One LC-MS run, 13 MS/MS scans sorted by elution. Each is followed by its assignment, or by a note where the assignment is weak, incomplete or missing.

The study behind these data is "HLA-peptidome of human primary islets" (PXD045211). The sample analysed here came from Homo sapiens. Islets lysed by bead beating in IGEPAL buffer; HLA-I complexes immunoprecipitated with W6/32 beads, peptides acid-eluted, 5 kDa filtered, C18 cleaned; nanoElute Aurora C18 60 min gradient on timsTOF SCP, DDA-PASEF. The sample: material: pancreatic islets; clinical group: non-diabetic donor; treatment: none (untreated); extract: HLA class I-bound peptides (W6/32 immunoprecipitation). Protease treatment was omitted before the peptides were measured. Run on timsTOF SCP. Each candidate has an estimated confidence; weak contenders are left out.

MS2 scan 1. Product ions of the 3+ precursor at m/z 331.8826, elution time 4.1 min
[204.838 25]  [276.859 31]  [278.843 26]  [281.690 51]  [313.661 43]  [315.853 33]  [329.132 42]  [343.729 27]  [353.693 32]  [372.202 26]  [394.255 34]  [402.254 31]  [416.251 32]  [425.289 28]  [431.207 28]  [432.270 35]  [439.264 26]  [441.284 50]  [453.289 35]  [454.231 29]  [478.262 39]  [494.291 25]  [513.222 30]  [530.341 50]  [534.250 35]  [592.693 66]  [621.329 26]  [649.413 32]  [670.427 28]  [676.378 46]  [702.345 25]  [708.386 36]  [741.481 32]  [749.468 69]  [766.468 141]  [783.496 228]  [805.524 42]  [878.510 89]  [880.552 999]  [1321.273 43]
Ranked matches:
1. LPPRKGRGL	99%
Modified residues: none | Explained intensity: 59% | Bonds covered: 7 of 8 | Stretches of unproven order: G8-L9
Ion assignments: y8 = 880.55; y7 = 783.50; y7-NH3 = 766.47; y5 = 530.34; b7 = 805.52; y8-NH3++ = 432.27; b7-H2O++ = 394.26; b6 = 649.41; y4 = 402.25; y6++ = 343.73

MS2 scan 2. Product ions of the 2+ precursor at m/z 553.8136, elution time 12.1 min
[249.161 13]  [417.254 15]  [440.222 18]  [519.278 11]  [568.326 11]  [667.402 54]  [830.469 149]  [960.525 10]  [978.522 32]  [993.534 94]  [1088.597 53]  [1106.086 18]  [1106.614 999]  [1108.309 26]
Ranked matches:
1. LYYIHRNK	95%
Modified residues: none | Explained intensity: 90% | Bonds covered: 5 of 7 | Stretches of unproven order: I4-H5, R6-N7
Ion assignments: prec = 1106.61; y6 = 830.47; y7 = 993.53; y5 = 667.40; b3 = 440.22; y3 = 417.25; a2 = 249.16; b7 = 960.53

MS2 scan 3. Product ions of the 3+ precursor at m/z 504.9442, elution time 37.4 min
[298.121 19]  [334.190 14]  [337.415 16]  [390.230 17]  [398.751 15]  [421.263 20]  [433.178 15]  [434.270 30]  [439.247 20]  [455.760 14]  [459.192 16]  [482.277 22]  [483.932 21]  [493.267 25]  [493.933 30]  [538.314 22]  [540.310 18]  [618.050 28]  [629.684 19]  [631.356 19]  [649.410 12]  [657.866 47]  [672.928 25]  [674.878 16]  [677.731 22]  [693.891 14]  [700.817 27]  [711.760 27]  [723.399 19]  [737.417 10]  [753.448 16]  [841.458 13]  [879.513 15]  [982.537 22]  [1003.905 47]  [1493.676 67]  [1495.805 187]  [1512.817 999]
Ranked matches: not identified

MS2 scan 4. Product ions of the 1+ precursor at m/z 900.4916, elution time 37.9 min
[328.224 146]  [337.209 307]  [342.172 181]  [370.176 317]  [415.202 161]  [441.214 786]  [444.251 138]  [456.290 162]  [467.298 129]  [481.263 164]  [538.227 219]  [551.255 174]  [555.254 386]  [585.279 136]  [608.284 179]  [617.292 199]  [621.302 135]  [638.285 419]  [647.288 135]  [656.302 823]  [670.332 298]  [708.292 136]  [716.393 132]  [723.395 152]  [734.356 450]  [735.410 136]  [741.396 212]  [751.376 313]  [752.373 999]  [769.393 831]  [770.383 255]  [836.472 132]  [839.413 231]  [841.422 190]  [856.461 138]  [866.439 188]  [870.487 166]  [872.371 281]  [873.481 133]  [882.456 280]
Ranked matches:
1. SPNAANTIL	95%
Modified residues: none | Explained intensity: 54% | Bonds covered: 6 of 8 | Stretches of unproven order: S1-P2, N3-A4
Ion assignments: b8-NH3 = 752.37; b8 = 769.39; b7 = 656.30; b5 = 441.21; b7-H2O = 638.29; b6 = 555.25; b4 = 370.18; b8-H2O = 751.38; prec-H2O = 882.46; b6-NH3 = 538.23; a8 = 741.40; y3-H2O = 328.22; y7 = 716.39

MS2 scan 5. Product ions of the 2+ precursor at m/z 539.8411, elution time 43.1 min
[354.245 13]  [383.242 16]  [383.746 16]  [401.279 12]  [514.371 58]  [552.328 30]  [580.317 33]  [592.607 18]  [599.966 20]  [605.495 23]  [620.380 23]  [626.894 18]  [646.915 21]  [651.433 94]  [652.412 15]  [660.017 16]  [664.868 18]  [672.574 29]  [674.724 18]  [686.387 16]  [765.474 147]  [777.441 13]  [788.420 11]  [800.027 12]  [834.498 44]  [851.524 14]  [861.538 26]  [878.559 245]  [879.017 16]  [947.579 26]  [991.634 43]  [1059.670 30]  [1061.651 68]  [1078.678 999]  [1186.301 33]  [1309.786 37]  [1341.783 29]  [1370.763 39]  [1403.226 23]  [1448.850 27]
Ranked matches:
1. SIINHIRIL	99%
Modified residues: none | Explained intensity: 71% | Bonds covered: 7 of 8 | Stretches of unproven order: I6-R7
Ion assignments: prec = 1078.68; y7 = 878.56; y6 = 765.47; y5 = 651.43; y4 = 514.37; b7 = 834.50; y8 = 991.63; b8 = 947.58; y7-NH3 = 861.54; y6++ = 383.24

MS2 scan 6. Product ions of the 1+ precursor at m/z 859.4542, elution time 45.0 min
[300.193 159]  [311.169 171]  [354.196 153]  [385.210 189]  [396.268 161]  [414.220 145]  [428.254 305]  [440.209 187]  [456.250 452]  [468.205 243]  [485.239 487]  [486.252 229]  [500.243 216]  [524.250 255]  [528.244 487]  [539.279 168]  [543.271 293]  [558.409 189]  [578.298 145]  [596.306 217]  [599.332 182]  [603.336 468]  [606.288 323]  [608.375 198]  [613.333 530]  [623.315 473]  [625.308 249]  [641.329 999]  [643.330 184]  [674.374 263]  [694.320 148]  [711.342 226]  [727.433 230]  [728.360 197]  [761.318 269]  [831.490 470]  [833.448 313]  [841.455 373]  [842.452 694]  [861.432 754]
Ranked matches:
1. GQALDGVSI	95%
Modified residues: none | Explained intensity: 36% | Bonds covered: 5 of 8 | Stretches of unproven order: G1-Q2, L4-D5, G6-V7
Ion assignments: b7 = 641.33; a7 = 613.33; b5 = 485.24; b7-H2O = 623.32; y6 = 603.34; y7 = 674.37; b6-H2O = 524.25; b5-NH3 = 468.21; b8-NH3 = 711.34; b8 = 728.36; internal LDGV = 385.21; y3-H2O = 300.19

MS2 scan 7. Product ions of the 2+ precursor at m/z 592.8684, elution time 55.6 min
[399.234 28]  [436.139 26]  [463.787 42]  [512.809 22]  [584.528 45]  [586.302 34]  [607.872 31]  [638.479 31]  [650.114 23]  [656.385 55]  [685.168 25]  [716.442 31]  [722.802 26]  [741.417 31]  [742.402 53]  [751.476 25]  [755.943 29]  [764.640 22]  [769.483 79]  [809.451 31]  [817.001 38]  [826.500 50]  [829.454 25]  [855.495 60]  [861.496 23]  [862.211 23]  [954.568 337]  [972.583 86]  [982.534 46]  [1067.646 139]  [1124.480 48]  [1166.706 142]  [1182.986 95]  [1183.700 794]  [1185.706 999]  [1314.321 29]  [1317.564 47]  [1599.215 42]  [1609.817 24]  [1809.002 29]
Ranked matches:
1. VLDKISIGQLV	98%
Modified residues: none | Explained intensity: 22% | Bonds covered: 6 of 10 | Stretches of unproven order: V1-L2, D3-S6
Ion assignments: b9 = 954.57; b10 = 1067.65; y9 = 972.58; b7 = 769.48; b6 = 656.39; b8 = 826.50; b8-NH3 = 809.45; y4-NH3 = 399.23; b7-H2O = 751.48

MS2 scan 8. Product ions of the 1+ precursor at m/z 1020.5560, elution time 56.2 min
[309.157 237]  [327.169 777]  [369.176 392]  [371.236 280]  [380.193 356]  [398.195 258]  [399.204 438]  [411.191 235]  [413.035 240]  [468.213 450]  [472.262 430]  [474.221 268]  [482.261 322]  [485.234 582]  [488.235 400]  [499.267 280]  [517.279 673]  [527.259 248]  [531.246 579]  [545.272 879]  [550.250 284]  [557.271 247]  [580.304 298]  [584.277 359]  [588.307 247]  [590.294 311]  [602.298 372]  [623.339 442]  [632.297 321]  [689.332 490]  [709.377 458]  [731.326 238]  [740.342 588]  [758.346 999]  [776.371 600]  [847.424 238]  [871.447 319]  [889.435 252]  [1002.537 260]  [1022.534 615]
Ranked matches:
1. APASAFGSSLL	98%
Modified residues: none | Explained intensity: 45% | Bonds covered: 7 of 10 | Stretches of unproven order: A1-S4
Ion assignments: b9-H2O = 758.35; b6 = 545.27; b4 = 327.17; a6 = 517.28; b9 = 776.37; b8 = 689.33; y6 = 623.34; b7 = 602.30; b7-H2O = 584.28; b5-H2O = 380.19; b10-H2O = 871.45; prec-H2O = 1002.54; b5 = 398.20; b10 = 889.44; b6-H2O = 527.26

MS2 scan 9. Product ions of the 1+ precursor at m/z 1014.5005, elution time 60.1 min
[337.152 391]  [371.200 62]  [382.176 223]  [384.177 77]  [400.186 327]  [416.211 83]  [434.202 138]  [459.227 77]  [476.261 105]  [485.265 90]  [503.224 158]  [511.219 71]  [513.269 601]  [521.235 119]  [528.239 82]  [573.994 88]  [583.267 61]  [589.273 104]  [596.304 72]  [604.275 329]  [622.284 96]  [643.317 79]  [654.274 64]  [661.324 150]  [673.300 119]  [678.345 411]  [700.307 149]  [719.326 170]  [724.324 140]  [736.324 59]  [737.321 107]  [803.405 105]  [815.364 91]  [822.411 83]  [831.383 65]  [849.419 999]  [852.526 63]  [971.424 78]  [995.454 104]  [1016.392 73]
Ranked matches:
1. [Gln->pyro-Glu]-QPQPSTNIF	98%
Modified residues: cyclisation to pyroglutamate on the N-terminus | Explained intensity: 60% | Bonds covered: 6 of 8 | Stretches of unproven order: Q1-Q3
Ion assignments: b8 = 849.42; internal PSTNI = 513.27; y6 = 678.35; b3 = 337.15; b6-H2O = 604.28; internal PSTN = 400.19; b5-H2O = 503.22; y6-NH3 = 661.32; b4 = 434.20; b5 = 521.24; b6 = 622.28; internal STNI = 416.21; b7 = 736.32

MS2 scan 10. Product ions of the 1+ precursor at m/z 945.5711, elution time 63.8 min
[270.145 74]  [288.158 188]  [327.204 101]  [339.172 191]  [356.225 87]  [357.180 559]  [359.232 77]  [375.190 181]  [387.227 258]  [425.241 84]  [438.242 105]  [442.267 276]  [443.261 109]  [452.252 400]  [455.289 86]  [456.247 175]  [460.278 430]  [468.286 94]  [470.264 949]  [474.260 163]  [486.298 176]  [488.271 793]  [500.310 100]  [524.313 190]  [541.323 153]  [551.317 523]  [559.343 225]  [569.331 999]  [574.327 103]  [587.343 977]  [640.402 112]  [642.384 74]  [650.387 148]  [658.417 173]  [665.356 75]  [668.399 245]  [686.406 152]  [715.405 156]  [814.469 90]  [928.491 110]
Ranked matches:
1. SLSSLVVQL	95%
Modified residues: none | Explained intensity: 64% | Bonds covered: 6 of 8 | Stretches of unproven order: S1-S3
Ion assignments: b6-H2O = 569.33; b6 = 587.34; b5-H2O = 470.26; b5 = 488.27; b4-H2O = 357.18; a5 = 460.28; internal SSLV = 387.23; b7-H2O = 668.40; a6 = 559.34; b3 = 288.16; b4 = 375.19; y6 = 658.42; b7 = 686.41; y6-H2O = 640.40; internal VVQ = 327.20; b8 = 814.47; y3 = 359.23

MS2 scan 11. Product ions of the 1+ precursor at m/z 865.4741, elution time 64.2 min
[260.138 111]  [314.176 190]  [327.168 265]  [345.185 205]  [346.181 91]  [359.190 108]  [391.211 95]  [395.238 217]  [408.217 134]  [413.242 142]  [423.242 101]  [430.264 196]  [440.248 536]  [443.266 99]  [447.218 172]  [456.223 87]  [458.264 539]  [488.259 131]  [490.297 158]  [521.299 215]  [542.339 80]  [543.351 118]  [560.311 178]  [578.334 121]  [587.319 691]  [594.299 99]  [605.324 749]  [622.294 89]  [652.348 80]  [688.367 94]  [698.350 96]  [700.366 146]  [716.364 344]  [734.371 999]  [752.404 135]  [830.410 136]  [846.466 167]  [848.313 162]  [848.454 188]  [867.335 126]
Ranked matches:
1. SEKLEFL	75%
2. SGTVLFEI	10%
Ion assignments (best match): b6 = 734.37; b5 = 587.32; b4 = 458.26; b4-H2O = 440.25; b6-H2O = 716.36; y4 = 521.30; b3 = 345.19; a4 = 430.26; prec-NH3 = 848.45; y3 = 408.22

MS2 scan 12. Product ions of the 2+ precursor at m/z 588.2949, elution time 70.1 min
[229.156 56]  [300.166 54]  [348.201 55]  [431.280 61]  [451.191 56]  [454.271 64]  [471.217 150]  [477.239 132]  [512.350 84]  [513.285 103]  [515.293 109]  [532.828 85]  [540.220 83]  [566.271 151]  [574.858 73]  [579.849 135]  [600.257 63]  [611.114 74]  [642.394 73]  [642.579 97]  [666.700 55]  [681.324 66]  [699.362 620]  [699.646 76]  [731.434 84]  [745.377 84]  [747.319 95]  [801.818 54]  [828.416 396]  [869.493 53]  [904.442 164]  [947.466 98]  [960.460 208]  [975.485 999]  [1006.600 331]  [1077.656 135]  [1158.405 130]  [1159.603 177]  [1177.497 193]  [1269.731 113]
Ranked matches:
1. SLFEWFHPL	90%
Modified residues: none | Explained intensity: 45% | Bonds covered: 5 of 8 | Stretches of unproven order: S1-L2, F6-H7, P8-L9
Ion assignments: y7 = 975.49; y5 = 699.36; y6 = 828.42; internal WFH = 471.22; b4 = 477.24; y4 = 513.29; b7 = 947.47; internal EWFH = 600.26; y2 = 229.16; b3 = 348.20

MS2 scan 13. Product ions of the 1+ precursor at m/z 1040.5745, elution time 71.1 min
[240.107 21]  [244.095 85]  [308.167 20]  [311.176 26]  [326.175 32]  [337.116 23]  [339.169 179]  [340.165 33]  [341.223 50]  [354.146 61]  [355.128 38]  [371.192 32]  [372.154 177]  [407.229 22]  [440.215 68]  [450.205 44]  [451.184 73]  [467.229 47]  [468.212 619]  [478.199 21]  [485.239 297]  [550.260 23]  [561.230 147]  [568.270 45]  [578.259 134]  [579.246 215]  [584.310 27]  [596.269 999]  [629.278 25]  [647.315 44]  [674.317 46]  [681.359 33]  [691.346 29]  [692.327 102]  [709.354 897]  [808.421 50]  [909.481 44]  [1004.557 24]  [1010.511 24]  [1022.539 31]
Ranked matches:
1. [Gln->pyro-Glu]-QLNEQLVTL	98%
Modified residues: cyclisation to pyroglutamate on the N-terminus | Explained intensity: 87% | Bonds covered: 6 of 8 | Stretches of unproven order: Q1-N3
Ion assignments: b5 = 596.27; b6 = 709.35; b4 = 468.21; internal LNEQ = 485.24; b5-NH3 = 579.25; b3 = 339.17; internal NEQ = 372.15; b5-H2O = 578.26; b6-NH3 = 692.33; internal NE = 244.10; b4-NH3 = 451.18; a4 = 440.22; internal NEQ-H2O = 354.15; b7 = 808.42; internal QLV = 341.22; a5 = 568.27; b8 = 909.48; b4-H2O = 450.21; a6 = 681.36; internal EQL = 371.19; prec-H2O = 1022.54; b6-H2O = 691.35; a3 = 311.18